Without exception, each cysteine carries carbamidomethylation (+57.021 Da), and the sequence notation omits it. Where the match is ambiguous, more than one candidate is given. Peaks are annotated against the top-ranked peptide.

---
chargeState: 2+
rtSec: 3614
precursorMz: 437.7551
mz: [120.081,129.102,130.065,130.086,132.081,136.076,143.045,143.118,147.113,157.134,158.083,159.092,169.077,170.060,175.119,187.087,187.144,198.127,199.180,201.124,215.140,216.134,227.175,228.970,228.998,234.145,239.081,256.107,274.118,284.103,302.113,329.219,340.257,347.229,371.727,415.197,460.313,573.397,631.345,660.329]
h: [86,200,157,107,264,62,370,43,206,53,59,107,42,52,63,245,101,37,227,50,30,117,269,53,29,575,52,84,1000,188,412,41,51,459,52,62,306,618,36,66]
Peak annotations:
147.113  y(1) +K
234.145  y(2) +S
347.229  y(3) +L
460.313  y(4) +I
573.397  y(5) +L
302.113  b(2) +DW
415.197  b(3) +L
129.102  y(1)-H2O
130.086  y(1)-NH3
216.134  y(2)-H2O
329.219  y(3)-H2O
371.727  y(6)-NH3^2+
284.103  b(2)-H2O
274.118  a(2)
199.180  internal-LI-CO
201.124  internal-LS
227.175  internal-LI
340.257  internal-LIL
159.092  imm. W
ID: DWLILSK - 0.98
Molecular formula: C42H67N9O11
Calculated mass: 873.4960 Da
Error: -0.4 ppm
Share of listed intensity explained: 72%
Bond coverage: 5 of 6
Stretches of unproven order: D1-W2

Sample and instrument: Experimental condition: organism: Metallosphaera javensis; material: whole cells; treatment: none (host monoculture). Cleavage enzyme: trypsin. Spectra from Orbitrap Exploris 480, fragmentation method HCD.